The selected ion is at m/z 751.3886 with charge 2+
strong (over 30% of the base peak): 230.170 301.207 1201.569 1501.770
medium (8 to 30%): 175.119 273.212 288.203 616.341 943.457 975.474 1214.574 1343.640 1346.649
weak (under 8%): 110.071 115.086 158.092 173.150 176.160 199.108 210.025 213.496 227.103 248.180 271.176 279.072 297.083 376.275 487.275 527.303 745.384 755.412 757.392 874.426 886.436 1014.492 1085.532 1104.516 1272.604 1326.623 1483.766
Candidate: (+229.16)-APETEEGAAELR
Certainty: 99%
Mods: a TMT 6/10/11-plex tag on the N-terminus; Elemental formula: C60[13C]4H105N16[15N]O24; Calculated mass: 1500.7623 Da; Precursor mass error: +0.2 ppm; Matched intensity: 80%; Bonds covered: 11 of 11; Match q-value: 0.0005; Species: Homo sapiens; Measured neutral mass: 1500.763 Da; Stretches of unproven order: none
Assigned peaks:
p+	1501.770
y11+	1201.569
cleaved tag	230.170
b1+	301.207
y2+	288.203
a1+	273.212
y1+	175.119
y6+	616.341
b7+	943.457
b10+	1214.574
y9+	975.474
y7+	745.384
b5+	757.392
b8+	1014.492
b3+	527.303
y1-NH3+	158.092
y2-NH3+	271.176
b6+	886.436
y10+	1104.516
internal-PE-CO	199.108
internal-PE	227.103
b9+	1085.532
y8+	874.426

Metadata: Material from Homo sapiens was analysed. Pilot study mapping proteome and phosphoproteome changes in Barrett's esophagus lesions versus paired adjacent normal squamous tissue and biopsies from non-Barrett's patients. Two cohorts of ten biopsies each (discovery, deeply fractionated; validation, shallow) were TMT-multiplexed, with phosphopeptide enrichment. Conditions of this sample: material: esophageal biopsy; multiplexed: Barrett's esophagus, paired adjacent normal and non-Barrett's control biopsies. Proteolysis was carried out with trypsin. The experiment used Q Exactive HF-X as its mass spectrometer. The peak lists were processed by MaxQuant, which moves fragments of known charge to their 1+ m/z.